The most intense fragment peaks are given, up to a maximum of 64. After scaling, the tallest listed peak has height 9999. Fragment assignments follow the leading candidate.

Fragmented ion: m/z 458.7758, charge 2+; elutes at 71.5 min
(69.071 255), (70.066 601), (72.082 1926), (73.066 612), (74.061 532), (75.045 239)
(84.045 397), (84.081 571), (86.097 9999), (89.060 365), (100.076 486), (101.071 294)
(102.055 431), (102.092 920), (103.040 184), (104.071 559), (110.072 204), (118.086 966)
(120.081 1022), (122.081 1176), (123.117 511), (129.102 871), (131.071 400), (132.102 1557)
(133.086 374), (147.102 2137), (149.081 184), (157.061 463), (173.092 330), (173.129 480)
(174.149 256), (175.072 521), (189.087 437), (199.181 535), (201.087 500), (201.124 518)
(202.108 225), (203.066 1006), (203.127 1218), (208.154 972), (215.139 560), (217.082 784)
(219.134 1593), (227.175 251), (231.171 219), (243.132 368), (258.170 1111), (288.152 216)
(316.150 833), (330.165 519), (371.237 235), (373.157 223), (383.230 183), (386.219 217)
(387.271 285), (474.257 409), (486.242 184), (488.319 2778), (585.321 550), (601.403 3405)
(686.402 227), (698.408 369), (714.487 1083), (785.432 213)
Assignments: 72.082 = immonium V; 74.061 = immonium T; 86.097 = immonium L/I; 100.076 = y1-H2O; 118.086 = y1; 175.072 = a2; 199.181 = internal II-CO; 203.066 = b2; 215.139 = internal IT; 227.175 = internal II; 231.171 = y2; 288.152 = a3; 316.150 = b3; 387.271 = y3; 488.319 = y4; 601.403 = y5; 714.487 = y6
Peptide call: SDIITRIV (very likely, 95%)
Modifications: none
Elemental formula: C40H73N11O13
Calculated monoisotopic mass: 915.5389 Da
Mass error: -2.1 ppm
Share of listed intensity explained: 49%
Bonds covered: 6 of 7
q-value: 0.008

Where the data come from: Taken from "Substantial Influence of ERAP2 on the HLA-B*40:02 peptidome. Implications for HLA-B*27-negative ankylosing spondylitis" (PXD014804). Derived from Homo sapiens. The peptides were not produced by a protease digestion step. MS instrument: Q Exactive | fragmentation: HCD.